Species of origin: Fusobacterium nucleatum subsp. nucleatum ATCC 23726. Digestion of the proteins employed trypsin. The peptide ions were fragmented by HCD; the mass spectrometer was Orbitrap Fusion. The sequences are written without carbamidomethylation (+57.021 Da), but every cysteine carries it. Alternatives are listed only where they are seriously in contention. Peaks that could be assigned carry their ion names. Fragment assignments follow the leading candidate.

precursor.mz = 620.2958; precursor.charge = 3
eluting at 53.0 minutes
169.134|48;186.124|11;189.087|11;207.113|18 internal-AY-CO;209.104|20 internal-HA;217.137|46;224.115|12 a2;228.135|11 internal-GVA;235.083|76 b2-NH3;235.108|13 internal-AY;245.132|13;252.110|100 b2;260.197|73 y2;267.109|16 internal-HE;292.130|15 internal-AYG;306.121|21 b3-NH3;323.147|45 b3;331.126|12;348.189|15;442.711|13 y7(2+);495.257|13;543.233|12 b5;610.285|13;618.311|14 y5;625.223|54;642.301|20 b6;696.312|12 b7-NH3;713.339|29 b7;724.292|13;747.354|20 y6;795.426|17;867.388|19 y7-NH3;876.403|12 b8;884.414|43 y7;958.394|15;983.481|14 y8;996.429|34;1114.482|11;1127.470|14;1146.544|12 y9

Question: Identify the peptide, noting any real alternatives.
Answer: NHAYGVAYVHENEDIK
Match probability: 99%
Not ruled out: none in contention

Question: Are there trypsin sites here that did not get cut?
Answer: Zero missed sites.